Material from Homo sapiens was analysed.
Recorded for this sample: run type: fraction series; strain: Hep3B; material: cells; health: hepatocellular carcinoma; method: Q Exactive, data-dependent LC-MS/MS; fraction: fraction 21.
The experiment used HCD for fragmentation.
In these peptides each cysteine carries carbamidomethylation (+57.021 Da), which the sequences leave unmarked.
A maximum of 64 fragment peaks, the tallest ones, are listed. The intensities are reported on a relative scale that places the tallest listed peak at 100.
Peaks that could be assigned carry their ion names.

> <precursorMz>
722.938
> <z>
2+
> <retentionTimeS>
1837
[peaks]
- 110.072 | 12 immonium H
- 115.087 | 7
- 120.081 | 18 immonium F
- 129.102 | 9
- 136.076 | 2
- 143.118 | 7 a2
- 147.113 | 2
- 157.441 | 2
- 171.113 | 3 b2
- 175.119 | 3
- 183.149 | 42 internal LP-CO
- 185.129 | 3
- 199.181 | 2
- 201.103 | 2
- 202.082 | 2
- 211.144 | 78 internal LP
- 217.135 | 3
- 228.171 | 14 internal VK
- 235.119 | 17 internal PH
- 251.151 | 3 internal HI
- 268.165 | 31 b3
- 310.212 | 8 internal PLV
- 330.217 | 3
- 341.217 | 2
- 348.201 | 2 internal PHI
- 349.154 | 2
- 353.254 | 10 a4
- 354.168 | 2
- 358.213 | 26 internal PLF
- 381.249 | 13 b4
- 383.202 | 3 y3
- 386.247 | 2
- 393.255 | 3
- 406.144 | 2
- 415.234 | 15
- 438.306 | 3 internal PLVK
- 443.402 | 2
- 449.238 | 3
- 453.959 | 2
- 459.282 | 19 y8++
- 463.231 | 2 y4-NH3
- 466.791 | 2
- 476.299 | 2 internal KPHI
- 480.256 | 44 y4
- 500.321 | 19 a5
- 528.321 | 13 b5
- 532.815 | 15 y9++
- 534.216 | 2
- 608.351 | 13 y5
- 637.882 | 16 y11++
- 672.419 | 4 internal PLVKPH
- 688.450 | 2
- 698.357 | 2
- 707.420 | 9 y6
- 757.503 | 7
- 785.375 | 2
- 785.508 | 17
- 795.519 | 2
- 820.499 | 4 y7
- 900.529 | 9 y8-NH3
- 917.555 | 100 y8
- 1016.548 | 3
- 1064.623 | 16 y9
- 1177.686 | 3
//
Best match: GLPLFPLVKPHIN (almost certain, 99%)
Modifications: none | Molecular formula: C71H113N17O15 | Intensity explained: 83% | Backbone bonds with an ion: 9 of 12 | Protein match: Insulin-degrading enzyme (IDE, P14735) | Taxon: Homo sapiens | Measured neutral mass: 1443.861 Da